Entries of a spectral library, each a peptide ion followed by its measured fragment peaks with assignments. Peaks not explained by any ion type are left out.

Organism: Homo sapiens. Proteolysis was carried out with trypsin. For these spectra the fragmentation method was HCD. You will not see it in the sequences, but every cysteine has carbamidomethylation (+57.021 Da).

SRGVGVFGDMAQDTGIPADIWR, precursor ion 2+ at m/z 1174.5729
- 120.081 | 4% <imm. F>
- 159.091 | 5% <imm. W>
- 175.118 | 32% <y1>
- 227.113 | 11% <b2-NH3>
- 244.140 | 11% <b2>
- 284.121 | 12% <PAD internal>
- 344.171 | 9% <y2-NH3>
- 361.197 | 8% <y2>
- 369.212 | 7% <TGIP internal>
- 397.206 | 6% <IPAD internal>
- 457.253 | 4% <b5>
- 474.281 | 100% <y3>
- 539.293 | 4% <b6-NH3>
- 556.320 | 4% <b6>
- 589.309 | 5% <y4>
- 740.372 | 12% <y6-NH3>
- 757.396 | 36% <y6>
- 875.434 | 77% <b9>
- 927.501 | 7% <y8>
- 1028.548 | 76% <y9>
- 1143.574 | 6% <y10>
- 1165.568 | 11% <parent-H2O(2+)>
- 1166.066 | 22% <parent-NH3(2+)>
- 1271.639 | 4% <y11>
- 1320.595 | 53% <b13>
- 1342.669 | 5% <y12>
- 1473.710 | 33% <y13>
- 1478.661 | 3% <b15>
- 1563.751 | 9% <a16>
- 1591.749 | 15% <b16>
- 1645.747 | 4% <y15>
- 1874.862 | 17% <b19>
Match probability: 0.99

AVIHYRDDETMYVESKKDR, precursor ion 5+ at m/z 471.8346
- 102.056 | 10% <imm. E>
- 104.053 | 24% <imm. M>
- 110.072 | 32% <imm. H>
- 136.076 | 100% <imm. Y>
- 143.118 | 24% <a2>
- 171.113 | 12% <b2>
- 175.119 | 34% <y1>
- 216.135 | 7% <SK internal>
- 235.145 | 26% <YV-CO internal>
- 251.150 | 6% <IH internal>
- 263.140 | 5% <YV internal>
- 290.145 | 7% <y2>
- 317.186 | 11% <y5(2+)>
- 372.704 | 17% <y6-H2O(2+)>
- 381.708 | 6% <y6(2+)>
- 418.242 | 11% <y3>
- 431.244 | 16% <y7(2+)>
- 485.739 | 6% <b8(2+)>
- 512.777 | 17% <y8(2+)>
- 546.332 | 5% <y4>
- 550.266 | 13% <b9(2+)>
- 591.786 | 10% <b10-H2O(2+)>
- 600.788 | 10% <b10(2+)>
- 633.369 | 21% <y5>
- 744.395 | 7% <y6-H2O>
- 762.413 | 24% <y6>
- 861.478 | 8% <y7>
Match probability: 0.99